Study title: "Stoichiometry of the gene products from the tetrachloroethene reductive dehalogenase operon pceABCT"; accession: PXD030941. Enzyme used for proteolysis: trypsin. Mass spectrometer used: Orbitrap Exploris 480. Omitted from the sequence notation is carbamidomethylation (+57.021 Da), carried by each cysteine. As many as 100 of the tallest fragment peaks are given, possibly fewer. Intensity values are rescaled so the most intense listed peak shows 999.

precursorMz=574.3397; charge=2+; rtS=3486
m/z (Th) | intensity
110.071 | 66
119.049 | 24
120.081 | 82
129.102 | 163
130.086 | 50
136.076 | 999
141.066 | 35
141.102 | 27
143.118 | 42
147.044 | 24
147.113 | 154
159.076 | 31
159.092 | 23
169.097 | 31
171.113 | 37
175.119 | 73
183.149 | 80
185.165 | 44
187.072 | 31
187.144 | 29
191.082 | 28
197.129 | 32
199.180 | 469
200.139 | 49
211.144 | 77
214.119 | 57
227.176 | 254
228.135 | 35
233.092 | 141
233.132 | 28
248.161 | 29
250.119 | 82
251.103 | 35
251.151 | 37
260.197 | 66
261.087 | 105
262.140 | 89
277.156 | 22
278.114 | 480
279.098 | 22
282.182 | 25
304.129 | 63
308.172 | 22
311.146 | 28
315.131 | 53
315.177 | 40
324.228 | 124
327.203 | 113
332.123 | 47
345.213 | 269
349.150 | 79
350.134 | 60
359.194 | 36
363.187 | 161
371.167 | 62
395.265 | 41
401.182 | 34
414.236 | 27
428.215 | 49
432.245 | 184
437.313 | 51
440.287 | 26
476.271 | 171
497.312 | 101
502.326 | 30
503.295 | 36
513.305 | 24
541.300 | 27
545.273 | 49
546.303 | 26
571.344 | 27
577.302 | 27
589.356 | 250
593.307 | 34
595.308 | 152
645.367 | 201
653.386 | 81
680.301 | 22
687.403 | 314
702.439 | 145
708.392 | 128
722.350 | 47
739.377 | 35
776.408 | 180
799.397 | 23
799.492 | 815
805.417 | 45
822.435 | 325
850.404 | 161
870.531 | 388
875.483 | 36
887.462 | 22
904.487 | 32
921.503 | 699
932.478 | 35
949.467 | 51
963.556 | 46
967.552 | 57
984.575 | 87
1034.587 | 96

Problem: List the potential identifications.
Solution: IIVNLYSPTK, probability 99%

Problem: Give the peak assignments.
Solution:
147.113: y1 +K
248.161: y2 +T
345.213: y3 +P
432.245: y4 +S
595.308: y5 +Y
708.392: y6 +L
822.435: y7 +N
921.503: y8 +V
1034.587: y9 +I
227.176: b2 +II
440.287: b4 +VN
129.102: y1-H2O
130.086: y1-NH3
327.203: y3-H2O
414.236: y4-H2O
577.302: y5-H2O
199.180: a2
136.076: imm. Y
Likely interfering peptide: YNAPILLTDK, charge 2, m/z 574.32; its peaks: y2 262.140, b2 278.114, b3 349.150, y3 363.187, y4 476.271, y5 589.356, y6 702.439, y7 799.492, y8 870.531, y9 984.575